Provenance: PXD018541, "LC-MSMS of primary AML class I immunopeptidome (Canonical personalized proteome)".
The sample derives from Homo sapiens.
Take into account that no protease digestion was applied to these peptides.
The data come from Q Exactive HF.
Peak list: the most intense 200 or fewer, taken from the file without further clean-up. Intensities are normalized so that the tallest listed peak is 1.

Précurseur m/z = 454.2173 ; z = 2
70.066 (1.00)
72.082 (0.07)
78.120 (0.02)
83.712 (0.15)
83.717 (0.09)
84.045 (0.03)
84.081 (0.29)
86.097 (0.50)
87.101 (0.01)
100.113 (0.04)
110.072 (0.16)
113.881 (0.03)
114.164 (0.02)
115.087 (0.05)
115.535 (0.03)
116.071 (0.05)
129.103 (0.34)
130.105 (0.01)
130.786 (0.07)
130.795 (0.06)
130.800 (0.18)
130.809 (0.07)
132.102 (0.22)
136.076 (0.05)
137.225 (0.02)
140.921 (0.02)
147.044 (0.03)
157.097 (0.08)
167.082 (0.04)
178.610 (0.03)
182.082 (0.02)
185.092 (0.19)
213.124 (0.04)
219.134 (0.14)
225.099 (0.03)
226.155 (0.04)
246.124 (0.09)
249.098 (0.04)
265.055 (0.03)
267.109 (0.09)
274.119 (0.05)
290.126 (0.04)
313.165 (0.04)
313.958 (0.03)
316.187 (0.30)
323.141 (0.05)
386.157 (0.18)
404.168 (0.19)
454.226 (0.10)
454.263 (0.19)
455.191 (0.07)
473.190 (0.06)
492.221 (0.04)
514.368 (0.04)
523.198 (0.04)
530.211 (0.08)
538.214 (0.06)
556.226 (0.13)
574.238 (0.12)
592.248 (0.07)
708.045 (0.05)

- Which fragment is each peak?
  132.102 (y1 +L), 219.134 (y2 +S), 316.187 (y3 +P), 267.109 (b2 +EH), 404.168 (b3 +H), 592.248 (b5 +ST), 249.098 (b2-H2O), 386.157 (b3-H2O), 473.190 (b4-H2O), 574.238 (b5-H2O), 157.097 (int(PS-CO)), 167.082 (int(PS-H2O)), 185.092 (int(PS)), 225.099 (int(HS)), 70.066 (imm(P)), 84.045 (imm(E-H2O)), 86.097 (imm(L/I)), 110.072 (imm(H)), 87.101 (imm(L/I) iso1)

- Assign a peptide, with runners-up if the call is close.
  EHHSTPSL [99%]

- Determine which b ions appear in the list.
  b2, b3 and b5.